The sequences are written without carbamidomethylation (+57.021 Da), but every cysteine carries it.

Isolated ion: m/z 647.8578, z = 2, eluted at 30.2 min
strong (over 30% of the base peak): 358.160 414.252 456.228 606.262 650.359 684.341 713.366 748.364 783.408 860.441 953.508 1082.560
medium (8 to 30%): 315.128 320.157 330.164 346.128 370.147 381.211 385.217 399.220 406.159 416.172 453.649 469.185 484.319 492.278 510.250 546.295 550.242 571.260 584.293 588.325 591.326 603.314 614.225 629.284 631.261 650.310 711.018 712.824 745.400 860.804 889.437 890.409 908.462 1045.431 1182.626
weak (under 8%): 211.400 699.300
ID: LVEGLVLDHGSR (0.50); else LVEGIVLDHGSR (0.50)
Leucine and isoleucine cannot be told apart here.
Peak identities (best match): {"381.211": "b4-H2O", "399.220": "b4", "456.228": "y4", "571.260": "y5", "591.326": "y11++", "684.341": "y6", "783.408": "y7", "953.508": "y9", "1082.560": "y10"}

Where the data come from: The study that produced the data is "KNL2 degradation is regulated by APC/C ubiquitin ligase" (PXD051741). Taxonomy: Arabidopsis thaliana. Protease for the digest: trypsin. The mass spectrometer used for acquisition was maXis.